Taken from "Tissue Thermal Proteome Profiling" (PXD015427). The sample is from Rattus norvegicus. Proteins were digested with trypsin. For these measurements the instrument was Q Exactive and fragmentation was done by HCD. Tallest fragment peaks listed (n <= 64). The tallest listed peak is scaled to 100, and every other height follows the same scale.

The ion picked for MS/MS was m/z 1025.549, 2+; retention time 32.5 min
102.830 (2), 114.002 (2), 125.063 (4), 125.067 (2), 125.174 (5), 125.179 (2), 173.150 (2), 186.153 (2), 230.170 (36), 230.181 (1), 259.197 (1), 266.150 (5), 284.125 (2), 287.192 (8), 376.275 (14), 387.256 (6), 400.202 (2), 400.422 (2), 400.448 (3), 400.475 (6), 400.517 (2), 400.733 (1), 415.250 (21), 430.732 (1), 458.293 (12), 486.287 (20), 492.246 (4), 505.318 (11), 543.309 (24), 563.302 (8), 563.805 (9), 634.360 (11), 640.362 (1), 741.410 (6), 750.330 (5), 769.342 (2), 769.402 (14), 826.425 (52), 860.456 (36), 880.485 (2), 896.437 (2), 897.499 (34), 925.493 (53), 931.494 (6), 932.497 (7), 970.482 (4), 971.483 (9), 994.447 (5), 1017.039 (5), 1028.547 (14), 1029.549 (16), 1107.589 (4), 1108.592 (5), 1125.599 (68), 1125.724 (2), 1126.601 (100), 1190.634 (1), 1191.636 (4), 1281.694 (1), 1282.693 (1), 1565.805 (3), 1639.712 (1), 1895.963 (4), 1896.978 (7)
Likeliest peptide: (tmt)-GQAGPEGVPPAPEEEK(tmt)
Assignment confidence: high, 99%
Calculated mass: 2049.0784 Da
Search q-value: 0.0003
Protein: Hypoxia up-regulated protein 1 (Hyou1, Q63617)
Location: 670-685
Observed mass: 2049.083 Da
Peak assignments:
1125.599  y8
925.493  b8
826.425  b7
230.170  whole tag
860.456  y5
897.499  a8
543.309  b4
415.250  b2
486.287  b3
1029.549  y7 isotope
376.275  y1
1028.547  y7
769.402  b6
458.293  a3
634.360  y3
505.318  y2
563.805  y8++ isotope
563.302  y8++
287.192  b1
932.497  y6 isotope
387.256  a2
931.494  y6
741.410  a6
1017.039  prec-NH3++
266.150  int. PPA
1108.592  y8-H2O isotope
492.246  int. PPAPE
1107.589  y8-H2O
284.125  int. GPE
1190.634  b11
1281.694  y10
1282.693  y10 isotope
259.197  a1
640.362  b5